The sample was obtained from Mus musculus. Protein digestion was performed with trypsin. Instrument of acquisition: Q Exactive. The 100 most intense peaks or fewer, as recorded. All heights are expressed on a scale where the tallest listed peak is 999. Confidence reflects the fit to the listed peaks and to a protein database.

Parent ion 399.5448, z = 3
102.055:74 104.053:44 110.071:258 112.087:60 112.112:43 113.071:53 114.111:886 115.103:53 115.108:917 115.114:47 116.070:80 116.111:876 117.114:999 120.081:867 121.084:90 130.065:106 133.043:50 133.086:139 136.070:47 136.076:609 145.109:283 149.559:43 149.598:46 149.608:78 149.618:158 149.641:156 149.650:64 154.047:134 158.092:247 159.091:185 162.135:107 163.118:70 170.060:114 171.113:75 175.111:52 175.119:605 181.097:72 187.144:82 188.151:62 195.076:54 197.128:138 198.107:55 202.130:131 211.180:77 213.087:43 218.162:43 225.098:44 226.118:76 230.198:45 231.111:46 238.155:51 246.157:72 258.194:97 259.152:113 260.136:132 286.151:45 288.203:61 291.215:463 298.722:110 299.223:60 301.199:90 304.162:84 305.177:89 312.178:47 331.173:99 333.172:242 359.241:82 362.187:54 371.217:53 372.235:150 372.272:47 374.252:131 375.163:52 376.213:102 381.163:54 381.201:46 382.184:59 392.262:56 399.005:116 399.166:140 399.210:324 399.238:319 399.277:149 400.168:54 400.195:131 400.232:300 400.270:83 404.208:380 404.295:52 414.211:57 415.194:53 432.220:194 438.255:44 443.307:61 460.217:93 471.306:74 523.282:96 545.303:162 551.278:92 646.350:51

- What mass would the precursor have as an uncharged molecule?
  Using (m/z − 1.00728) × 3, the mass is 1195.613 Da.

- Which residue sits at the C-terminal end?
  R = arginine.

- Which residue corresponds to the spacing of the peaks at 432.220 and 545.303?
  The spacing of 113.083 matches leucine or isoleucine (L/I), whose residue mass is 113.084.

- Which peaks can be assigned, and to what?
  117.114 → reporter
115.108 → reporter
114.111 → reporter
116.111 → reporter
120.081 → immonium F
175.119 → y1
404.208 → b3
145.109 → tag ion
158.092 → y1-17
333.172 → b2
432.220 → y3
545.303 → y4
202.130 → b1
376.213 → a3
523.282 → a4
551.278 → b4
121.084 → immonium F isotope
305.177 → a2
304.162 → y2
102.055 → immonium E
112.087 → immonium R-17
414.211 → y3-18
115.103 → reporter
415.194 → y3-17
646.350 → y5
115.114 → reporter
286.151 → y2-18
104.053 → immonium M

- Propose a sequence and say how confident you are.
  [+144.1021]-GMAFTLQER
Confidence: 99%

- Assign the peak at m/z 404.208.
  Identity of m/z 404.208: b3 - the first 3 residues (GMA), charge 1+.

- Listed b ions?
  b1, b2, b3 and b4.

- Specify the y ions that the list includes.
  y1, y2, y3, y4 and y5.